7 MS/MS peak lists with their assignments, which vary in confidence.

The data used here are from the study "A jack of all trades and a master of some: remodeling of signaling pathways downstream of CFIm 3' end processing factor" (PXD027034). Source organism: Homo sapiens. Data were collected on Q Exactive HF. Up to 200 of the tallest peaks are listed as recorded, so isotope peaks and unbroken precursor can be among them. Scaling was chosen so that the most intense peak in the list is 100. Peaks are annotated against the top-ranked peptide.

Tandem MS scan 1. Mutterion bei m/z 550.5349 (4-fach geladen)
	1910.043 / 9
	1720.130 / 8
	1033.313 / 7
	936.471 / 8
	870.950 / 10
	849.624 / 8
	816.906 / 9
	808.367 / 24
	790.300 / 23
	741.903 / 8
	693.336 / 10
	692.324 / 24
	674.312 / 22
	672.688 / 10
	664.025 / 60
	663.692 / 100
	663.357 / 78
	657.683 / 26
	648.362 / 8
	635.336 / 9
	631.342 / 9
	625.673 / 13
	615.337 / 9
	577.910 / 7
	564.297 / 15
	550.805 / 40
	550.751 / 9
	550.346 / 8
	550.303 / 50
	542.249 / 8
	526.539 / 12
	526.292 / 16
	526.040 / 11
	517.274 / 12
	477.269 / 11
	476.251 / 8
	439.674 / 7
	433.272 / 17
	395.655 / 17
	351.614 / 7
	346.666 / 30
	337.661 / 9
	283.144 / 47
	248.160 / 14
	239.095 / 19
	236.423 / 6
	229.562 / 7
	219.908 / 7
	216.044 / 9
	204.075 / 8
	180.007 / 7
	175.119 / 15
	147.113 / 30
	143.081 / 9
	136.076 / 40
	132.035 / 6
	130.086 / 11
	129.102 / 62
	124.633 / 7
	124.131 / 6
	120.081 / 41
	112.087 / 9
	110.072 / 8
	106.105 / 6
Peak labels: no ion series assigned
Rank 1: unassigned

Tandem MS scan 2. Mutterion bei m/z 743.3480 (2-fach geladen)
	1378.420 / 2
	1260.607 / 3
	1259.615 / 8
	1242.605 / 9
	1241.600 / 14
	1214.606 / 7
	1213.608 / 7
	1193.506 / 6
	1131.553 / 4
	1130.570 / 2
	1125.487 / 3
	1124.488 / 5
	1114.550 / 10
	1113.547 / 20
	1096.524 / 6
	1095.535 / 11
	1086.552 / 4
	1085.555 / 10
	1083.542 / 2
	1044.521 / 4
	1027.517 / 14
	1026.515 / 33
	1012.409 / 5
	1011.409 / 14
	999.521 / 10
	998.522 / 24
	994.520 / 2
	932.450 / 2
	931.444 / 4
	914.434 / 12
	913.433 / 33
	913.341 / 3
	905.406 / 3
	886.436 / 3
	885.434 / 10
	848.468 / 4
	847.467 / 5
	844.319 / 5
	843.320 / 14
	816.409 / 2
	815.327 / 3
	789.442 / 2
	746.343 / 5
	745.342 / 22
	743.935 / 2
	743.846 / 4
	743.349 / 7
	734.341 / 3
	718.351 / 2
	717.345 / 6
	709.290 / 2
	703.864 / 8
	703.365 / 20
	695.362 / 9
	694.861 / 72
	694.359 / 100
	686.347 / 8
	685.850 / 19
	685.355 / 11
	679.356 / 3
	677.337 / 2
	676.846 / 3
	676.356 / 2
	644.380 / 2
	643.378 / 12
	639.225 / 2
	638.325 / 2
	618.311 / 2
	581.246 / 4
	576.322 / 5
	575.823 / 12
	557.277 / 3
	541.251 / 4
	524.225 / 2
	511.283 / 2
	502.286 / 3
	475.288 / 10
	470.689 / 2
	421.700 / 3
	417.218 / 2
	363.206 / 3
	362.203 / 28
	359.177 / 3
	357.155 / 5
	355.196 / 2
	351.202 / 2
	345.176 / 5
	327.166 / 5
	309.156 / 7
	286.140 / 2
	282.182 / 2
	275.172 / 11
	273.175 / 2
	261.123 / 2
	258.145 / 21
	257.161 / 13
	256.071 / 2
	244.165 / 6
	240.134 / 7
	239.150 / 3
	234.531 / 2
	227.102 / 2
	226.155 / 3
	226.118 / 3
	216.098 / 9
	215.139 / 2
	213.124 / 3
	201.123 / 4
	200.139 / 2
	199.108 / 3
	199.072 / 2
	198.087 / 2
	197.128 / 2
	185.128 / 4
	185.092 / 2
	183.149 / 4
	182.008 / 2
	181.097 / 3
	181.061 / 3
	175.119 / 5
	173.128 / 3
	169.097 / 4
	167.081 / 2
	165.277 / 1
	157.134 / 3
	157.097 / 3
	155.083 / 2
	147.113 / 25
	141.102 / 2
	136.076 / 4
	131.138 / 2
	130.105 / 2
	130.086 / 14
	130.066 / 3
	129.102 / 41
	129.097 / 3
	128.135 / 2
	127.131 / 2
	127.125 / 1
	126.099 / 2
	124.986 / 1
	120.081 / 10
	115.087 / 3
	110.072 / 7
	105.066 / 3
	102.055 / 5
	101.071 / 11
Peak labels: no ion series assigned
Rank 1: not identified

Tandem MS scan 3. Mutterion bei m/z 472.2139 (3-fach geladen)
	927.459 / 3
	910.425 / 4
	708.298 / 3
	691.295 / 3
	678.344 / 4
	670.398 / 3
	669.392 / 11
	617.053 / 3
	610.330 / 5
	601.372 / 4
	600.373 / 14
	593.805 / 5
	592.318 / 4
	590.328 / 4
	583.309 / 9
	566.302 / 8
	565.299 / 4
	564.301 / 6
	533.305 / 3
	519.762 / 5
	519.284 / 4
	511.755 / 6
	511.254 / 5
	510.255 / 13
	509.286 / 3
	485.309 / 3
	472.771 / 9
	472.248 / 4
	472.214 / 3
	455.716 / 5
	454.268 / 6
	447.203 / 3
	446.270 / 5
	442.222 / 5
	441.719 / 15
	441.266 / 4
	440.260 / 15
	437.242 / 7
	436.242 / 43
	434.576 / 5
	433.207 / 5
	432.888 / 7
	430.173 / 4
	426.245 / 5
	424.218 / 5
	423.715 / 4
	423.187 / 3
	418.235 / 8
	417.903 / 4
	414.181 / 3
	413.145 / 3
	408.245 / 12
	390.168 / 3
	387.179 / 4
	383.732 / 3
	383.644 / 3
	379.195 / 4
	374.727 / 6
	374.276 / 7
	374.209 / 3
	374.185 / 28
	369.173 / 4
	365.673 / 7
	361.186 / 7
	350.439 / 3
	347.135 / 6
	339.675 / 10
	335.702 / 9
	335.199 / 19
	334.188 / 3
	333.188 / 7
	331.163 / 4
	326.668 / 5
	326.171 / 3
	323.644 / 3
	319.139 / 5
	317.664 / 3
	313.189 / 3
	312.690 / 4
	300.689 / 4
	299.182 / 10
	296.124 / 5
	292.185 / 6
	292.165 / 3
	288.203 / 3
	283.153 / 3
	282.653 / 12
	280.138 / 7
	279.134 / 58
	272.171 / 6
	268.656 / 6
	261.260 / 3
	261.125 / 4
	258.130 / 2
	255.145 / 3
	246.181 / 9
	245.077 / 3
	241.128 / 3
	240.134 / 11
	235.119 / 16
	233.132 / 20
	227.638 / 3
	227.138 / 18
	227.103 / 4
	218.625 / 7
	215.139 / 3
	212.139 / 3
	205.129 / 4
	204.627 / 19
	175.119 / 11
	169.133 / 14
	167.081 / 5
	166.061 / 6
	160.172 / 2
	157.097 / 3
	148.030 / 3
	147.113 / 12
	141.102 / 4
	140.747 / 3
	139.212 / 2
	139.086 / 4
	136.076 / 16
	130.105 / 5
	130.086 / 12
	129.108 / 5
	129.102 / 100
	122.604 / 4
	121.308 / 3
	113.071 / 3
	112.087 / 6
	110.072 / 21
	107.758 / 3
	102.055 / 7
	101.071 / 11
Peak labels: no ion series assigned
Rank 1: not identified

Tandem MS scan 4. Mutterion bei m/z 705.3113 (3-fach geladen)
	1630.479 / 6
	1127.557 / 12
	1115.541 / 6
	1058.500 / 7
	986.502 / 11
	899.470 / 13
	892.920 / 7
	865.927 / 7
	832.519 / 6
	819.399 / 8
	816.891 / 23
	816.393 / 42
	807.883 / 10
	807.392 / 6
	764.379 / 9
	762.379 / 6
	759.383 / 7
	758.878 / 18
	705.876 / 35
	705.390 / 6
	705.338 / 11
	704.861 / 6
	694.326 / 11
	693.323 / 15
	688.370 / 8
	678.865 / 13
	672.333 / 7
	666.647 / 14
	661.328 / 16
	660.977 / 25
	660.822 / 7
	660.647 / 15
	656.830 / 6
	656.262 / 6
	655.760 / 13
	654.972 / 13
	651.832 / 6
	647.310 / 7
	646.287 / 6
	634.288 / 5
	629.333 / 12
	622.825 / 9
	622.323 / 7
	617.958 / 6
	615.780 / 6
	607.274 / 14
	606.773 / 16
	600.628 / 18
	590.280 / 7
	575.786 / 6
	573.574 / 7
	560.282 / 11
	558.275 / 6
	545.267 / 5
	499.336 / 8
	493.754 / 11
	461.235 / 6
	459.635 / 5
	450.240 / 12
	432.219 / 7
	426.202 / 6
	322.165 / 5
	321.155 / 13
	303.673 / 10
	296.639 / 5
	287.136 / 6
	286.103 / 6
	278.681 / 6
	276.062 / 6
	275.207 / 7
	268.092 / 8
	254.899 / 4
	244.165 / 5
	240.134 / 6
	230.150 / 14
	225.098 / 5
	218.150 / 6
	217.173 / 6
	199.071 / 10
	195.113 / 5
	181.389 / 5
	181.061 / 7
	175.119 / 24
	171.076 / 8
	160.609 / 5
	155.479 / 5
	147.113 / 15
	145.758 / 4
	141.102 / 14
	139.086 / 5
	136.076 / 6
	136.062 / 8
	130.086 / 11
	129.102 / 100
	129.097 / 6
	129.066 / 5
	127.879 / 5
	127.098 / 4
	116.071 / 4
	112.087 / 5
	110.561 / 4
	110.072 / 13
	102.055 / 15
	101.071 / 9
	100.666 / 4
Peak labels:
175.119	y1
432.219	y3
560.282	y4
688.370	y5
899.470	y7
450.240	y7++
986.502	y8
493.754	y8++
1115.541	y9
558.275	y9++
622.323	y10++
678.865	y11++
758.878	y12++
816.393	y13++
865.927	y14++
287.136	y2-NH3
807.392	y13-H2O++
807.883	y13-NH3++
199.071	b2-H3PO4
286.103	b3-H3PO4
102.055	a1
101.071	imm(Q)
112.087	imm(R-NH3)
622.825	y10++ isotope
759.383	y12++ isotope
816.891	y13++ isotope
Rank 1: ES(ph)SVDC(cam)LKESPNKQQER (60%); else ESS(ph)VDC(cam)LKESPNKQQER (35%)
Same sequence; the site is what is uncertain.

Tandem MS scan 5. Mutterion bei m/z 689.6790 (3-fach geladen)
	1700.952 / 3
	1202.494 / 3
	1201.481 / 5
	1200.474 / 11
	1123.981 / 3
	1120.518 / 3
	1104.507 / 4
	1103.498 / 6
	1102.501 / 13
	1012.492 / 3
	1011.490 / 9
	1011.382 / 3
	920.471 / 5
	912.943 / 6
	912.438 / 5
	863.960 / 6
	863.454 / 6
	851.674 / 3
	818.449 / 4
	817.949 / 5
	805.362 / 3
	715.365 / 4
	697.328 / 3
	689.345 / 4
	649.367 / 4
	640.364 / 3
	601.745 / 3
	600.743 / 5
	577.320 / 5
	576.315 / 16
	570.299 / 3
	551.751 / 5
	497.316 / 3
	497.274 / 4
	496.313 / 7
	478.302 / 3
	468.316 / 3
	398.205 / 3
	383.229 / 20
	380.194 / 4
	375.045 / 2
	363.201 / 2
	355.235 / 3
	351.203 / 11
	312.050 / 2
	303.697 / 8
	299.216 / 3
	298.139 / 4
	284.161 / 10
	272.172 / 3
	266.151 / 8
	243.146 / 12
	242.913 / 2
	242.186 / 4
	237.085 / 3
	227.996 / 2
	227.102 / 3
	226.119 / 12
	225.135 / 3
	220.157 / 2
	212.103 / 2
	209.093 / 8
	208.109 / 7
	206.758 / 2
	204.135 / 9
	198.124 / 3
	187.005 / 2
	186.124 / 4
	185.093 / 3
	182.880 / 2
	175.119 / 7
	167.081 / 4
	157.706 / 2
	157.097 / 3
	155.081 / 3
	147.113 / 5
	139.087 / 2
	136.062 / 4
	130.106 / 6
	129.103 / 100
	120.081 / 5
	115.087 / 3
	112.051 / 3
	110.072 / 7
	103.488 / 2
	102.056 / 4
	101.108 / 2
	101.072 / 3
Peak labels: no ion series assigned
Rank 1: no reliable match

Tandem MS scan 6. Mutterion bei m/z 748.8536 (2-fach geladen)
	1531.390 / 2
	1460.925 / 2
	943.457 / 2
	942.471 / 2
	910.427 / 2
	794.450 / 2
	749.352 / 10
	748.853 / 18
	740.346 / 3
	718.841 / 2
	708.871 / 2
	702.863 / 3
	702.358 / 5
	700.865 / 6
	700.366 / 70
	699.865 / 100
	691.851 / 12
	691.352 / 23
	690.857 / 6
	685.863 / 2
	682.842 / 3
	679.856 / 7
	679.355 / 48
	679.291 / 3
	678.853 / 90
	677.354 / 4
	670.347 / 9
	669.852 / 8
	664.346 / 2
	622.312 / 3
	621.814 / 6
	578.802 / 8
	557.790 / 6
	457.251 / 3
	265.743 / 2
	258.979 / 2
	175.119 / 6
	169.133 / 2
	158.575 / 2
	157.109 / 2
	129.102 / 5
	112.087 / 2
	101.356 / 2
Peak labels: no ion series assigned
Rank 1: none found

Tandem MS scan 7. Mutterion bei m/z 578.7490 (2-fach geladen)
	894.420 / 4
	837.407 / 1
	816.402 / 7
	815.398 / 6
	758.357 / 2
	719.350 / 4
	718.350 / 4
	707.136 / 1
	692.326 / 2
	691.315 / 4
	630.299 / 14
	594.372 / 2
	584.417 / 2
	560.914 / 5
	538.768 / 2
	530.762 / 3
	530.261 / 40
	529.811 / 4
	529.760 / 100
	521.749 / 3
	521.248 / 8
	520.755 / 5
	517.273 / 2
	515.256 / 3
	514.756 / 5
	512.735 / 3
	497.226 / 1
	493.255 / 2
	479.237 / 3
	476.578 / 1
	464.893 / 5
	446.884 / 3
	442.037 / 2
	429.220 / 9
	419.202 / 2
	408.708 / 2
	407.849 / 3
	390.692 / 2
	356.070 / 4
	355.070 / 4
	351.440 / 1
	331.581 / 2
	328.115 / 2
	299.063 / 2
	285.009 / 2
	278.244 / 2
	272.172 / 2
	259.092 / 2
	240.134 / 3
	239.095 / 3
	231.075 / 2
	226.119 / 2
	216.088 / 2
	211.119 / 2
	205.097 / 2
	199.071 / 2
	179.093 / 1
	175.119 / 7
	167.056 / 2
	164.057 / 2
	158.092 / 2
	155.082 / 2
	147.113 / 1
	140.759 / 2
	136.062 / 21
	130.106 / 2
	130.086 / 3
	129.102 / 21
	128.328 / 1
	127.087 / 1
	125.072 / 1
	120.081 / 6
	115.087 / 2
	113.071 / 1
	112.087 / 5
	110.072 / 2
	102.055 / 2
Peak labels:
175.119	y1
205.097	b2
630.299	b6
758.357	b7
158.092	y1-NH3
429.220	y4-H3PO4
529.760	precursor-H3PO4++
127.087	int. GP-CO
155.082	int. GP
112.087	imm(R-NH3)
120.081	imm(F)
530.261	precursor-H3PO4++ isotope
530.762	precursor-H3PO4++ 2nd isotope
Rank 1: FGGPRDQGS(ph)R (99%)
Error: +1.0 ppm
Intensity explained: 48%